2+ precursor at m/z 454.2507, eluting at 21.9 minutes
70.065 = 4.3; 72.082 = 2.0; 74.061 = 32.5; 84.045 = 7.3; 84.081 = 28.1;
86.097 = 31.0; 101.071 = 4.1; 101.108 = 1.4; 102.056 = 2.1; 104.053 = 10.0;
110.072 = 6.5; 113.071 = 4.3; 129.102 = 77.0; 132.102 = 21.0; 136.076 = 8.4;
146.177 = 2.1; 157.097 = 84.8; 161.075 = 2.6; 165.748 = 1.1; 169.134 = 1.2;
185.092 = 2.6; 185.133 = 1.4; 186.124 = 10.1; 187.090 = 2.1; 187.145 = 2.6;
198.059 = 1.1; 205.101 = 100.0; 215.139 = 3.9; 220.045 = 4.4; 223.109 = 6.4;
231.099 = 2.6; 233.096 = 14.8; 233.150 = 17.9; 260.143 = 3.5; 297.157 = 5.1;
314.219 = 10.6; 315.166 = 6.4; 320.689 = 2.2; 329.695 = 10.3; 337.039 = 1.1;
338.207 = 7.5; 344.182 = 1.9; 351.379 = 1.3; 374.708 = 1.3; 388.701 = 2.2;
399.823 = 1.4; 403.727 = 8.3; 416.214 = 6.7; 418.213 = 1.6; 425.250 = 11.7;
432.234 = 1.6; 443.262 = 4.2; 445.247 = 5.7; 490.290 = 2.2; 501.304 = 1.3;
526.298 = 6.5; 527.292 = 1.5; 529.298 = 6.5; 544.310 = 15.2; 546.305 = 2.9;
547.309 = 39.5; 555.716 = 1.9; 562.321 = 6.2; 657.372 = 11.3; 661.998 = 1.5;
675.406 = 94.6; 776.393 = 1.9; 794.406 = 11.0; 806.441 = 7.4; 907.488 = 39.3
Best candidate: TMKGKETL
Match probability: 0.99
Also possible: n/a
Molecular formula: C38H70N10O13S
Precursor error: +2.6 ppm
Source protein: Structure-specific endonuclease subunit EME1 (EME1, Q96AY2)
Ions assigned:
  74.061 a1+
  84.045 E-H2O immonium
  84.081 K-NH3 immonium
  86.097 L/I immonium
  101.108 K immonium
  102.056 E immonium
  104.053 M immonium
  132.102 y1+
  186.124 internal KG
  205.101 a2+
  215.139 y2-H2O+
  231.099 internal ET
  233.096 b2+
  233.150 y2+
  260.143 internal MK
  297.157 internal GKE-H2O
  314.219 internal KGK
  315.166 internal GKE
  329.695 y6-NH3++
  338.207 y6++
  344.182 y3-H2O+
  388.701 b7++
  403.727 y7++
  416.214 internal GKET
  418.213 b4+
  443.262 internal KGKE
  445.247 p-H2O++
  490.290 y4+
  529.298 y5-H2O+
  546.305 b5+
  547.309 y5+
  675.406 y6+
  776.393 b7+
  806.441 y7+
  907.488 p+

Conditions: Origin (species): Homo sapiens. Sample details: extract: MHC class I immunoprecipitated peptides. Keep in mind that nobody digested this sample with a protease before measuring it. Instrument used: orbitrap.